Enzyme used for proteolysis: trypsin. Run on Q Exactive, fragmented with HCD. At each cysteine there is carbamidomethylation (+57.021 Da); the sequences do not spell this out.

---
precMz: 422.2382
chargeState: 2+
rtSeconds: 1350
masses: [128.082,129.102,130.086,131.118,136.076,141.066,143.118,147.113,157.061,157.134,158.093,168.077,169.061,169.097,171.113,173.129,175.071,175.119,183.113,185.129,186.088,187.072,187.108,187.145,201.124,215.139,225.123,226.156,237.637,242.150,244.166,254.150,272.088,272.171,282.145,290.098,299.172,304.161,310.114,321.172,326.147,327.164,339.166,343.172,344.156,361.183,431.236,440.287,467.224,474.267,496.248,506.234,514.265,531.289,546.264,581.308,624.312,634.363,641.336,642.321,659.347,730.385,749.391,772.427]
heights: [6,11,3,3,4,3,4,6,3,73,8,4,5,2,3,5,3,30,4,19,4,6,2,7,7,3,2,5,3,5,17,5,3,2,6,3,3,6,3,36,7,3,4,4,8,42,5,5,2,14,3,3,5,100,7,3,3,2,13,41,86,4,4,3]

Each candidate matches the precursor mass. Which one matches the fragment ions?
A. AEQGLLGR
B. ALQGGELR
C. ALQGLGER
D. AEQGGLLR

Option: C; peptide: ALQGLGER. The b and y ion matches total 2 for A, 7 for B, 9 for C and 2 for D.

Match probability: 0.99
Annotation:
531.289: y5
659.347: y6
157.134: a2
361.183: y3
642.321: y6-17
321.172: y6-18(2+)
175.119: y1
185.129: b2
474.267: y4
641.336: y6-18
344.156: y3-17
158.093: y1-17
187.072: GE internal
304.161: y2
242.150: LQ internal
514.265: y5-17
169.061: GE-18 internal
186.088: QG internal
143.118: GL-28 internal
343.172: y3-18
299.172: LQG internal
237.637: y4(2+)
772.427: y7
171.113: GL internal